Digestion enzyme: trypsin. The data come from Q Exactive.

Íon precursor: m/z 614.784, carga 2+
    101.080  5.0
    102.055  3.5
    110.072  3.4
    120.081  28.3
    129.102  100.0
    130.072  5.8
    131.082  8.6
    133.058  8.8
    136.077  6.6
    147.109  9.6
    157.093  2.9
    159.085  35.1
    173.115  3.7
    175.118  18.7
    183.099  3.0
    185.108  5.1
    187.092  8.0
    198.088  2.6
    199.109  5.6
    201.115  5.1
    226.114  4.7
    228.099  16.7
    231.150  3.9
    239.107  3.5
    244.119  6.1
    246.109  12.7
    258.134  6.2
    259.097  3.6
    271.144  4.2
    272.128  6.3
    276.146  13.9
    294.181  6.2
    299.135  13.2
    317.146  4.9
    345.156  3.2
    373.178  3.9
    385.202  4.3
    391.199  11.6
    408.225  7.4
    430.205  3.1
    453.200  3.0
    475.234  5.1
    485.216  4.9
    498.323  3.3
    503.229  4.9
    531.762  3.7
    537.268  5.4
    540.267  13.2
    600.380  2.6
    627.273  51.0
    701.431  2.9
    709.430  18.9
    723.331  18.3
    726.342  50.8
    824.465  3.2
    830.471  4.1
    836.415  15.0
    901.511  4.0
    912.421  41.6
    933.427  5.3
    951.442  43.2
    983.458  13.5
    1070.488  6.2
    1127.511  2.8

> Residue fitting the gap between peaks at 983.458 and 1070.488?
Delta = 87.030; match: serine (S) (residue mass 87.032).

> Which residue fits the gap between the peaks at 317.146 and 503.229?
The two peaks differ by 186.083; this matches tryptophan (W), residue mass 186.079.

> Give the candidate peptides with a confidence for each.
TGSAWVSSYDR
Probability: 99%

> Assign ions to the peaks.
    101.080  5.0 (?)
    102.055  3.5 (?)
    110.072  3.4 (?)
    120.081  28.3 (?)
    129.102  100.0 (?)
    130.072  5.8 (?)
    131.082  8.6 (a(2))
    133.058  8.8 (?)
    136.077  6.6 (imm Y)
    147.109  9.6 (?)
    157.093  2.9 (?)
    159.085  35.1 (?)
    173.115  3.7 (?)
    175.118  18.7 (y(1))
    183.099  3.0 (?)
    185.108  5.1 (?)
    187.092  8.0 (?)
    198.088  2.6 (?)
    199.109  5.6 (?)
    201.115  5.1 (?)
    226.114  4.7 (?)
    228.099  16.7 (b(3)-H2O)
    231.150  3.9 (?)
    239.107  3.5 (?)
    244.119  6.1 (?)
    246.109  12.7 (b(3))
    258.134  6.2 (?)
    259.097  3.6 (?)
    271.144  4.2 (?)
    272.128  6.3 (?)
    276.146  13.9 (?)
    294.181  6.2 (?)
    299.135  13.2 (b(4)-H2O)
    317.146  4.9 (b(4))
    345.156  3.2 (internal SAW)
    373.178  3.9 (?)
    385.202  4.3 (?)
    391.199  11.6 (?)
    408.225  7.4 (?)
    430.205  3.1 (?)
    453.200  3.0 (?)
    475.234  5.1 (a(5))
    485.216  4.9 (b(5)-H2O)
    498.323  3.3 (?)
    503.229  4.9 (b(5))
    531.762  3.7 (?)
    537.268  5.4 (?)
    540.267  13.2 (?)
    600.380  2.6 (?)
    627.273  51.0 (y(5))
    701.431  2.9 (?)
    709.430  18.9 (?)
    723.331  18.3 (?)
    726.342  50.8 (y(6))
    824.465  3.2 (?)
    830.471  4.1 (?)
    836.415  15.0 (?)
    901.511  4.0 (?)
    912.421  41.6 (y(7))
    933.427  5.3 (?)
    951.442  43.2 (?)
    983.458  13.5 (y(8))
    1070.488  6.2 (y(9))
    1127.511  2.8 (y(10))

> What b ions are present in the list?
b3, b4 and b5.

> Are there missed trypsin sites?
No missed sites.